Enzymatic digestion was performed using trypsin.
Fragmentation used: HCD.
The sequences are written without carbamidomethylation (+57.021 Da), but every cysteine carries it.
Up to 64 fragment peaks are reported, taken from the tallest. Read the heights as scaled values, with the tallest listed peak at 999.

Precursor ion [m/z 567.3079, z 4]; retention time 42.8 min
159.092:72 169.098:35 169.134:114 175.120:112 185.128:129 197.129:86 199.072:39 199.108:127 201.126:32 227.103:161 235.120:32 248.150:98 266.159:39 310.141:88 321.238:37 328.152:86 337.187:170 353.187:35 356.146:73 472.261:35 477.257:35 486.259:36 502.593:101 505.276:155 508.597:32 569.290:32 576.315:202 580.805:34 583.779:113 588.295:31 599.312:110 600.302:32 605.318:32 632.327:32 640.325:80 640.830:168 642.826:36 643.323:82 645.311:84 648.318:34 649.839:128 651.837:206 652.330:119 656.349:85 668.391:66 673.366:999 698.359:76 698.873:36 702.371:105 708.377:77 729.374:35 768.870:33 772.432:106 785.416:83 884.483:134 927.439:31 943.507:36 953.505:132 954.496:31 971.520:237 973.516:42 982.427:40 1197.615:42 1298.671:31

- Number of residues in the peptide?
  It has 20 residues.

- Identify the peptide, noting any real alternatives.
    RKELEEVSPETPVVPATTQR | very strong

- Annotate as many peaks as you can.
    169.098 int. PA
  169.134 int. PV-CO
  175.120 y1
  197.129 int. PV
  199.108 int. TP
  227.103 int. PE
  310.141 int. PET-H2O
  328.152 int. PET
  337.187 y6^2+
  477.257 b8-H2O^2+
  486.259 b8^2+
  505.276 y4
  576.315 y5
  599.312 b10^2+
  640.830 b11-H2O^2+
  649.839 b11^2+
  656.349 y6-NH3
  673.366 y6
  698.359 b12^2+
  772.432 y7
  785.416 b6
  884.483 b7
  953.505 b8-H2O
  954.496 b8-NH3
  971.520 b8
  973.516 b18-H2O^2+
  1197.615 b10
  1298.671 b11